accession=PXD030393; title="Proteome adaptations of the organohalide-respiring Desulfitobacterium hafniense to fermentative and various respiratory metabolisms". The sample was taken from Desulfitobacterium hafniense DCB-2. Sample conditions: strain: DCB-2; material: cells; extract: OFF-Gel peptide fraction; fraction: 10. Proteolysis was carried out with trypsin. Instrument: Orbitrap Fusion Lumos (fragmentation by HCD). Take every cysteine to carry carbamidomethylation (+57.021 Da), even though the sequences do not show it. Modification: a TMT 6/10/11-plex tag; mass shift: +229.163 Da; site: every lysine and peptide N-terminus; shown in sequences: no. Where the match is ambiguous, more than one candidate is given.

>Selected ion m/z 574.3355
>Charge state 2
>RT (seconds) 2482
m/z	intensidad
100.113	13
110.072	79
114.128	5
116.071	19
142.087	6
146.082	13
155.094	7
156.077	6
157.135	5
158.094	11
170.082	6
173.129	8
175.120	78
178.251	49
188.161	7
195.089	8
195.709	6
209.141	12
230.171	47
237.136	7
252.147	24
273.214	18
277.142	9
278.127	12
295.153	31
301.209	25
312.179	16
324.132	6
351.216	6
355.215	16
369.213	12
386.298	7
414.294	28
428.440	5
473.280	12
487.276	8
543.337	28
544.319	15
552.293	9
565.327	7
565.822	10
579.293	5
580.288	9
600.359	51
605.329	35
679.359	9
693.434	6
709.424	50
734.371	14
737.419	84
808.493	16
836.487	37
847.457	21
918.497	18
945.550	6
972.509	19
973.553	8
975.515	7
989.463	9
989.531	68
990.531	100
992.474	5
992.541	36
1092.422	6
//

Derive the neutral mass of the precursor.
The calculation (m/z − 1.00728) × 2 returns 1146.656 Da.

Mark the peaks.
175.120 -> y1 +R, 312.179 -> y2 +H, 605.329 -> y5 +GHV, 734.371 -> y6 +E, 847.457 -> y7 +L, 301.209 -> b1 +A, 414.294 -> b2 +L, 543.337 -> b3 +E, 600.359 -> b4 +G, 737.419 -> b5 +H, 369.213 -> b5++, 836.487 -> b6 +V, 973.553 -> b7 +H, 487.276 -> b7++, 158.094 -> y1-NH3, 295.153 -> y2-NH3, 273.214 -> a1, 386.298 -> a2, 709.424 -> a5, 808.493 -> a6, 945.550 -> a7, 565.327 -> precursor-H2O++, 565.822 -> precursor-NH3++, 195.089 -> int. GH, 209.141 -> int. HV-CO, 237.136 -> int. HV, 324.132 -> int. EGH, 110.072 -> immonium H, 230.171 -> whole tag

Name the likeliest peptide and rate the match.
ALEGHVHR
Posterior probability: 99%

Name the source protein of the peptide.
Pyridinium-3,5-bisthiocarboxylic acid mononucleotide nickel insertion protein (larC, B8G2K7), residues 64 to 71.

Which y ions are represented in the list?
y1, y2, y5, y6 and y7.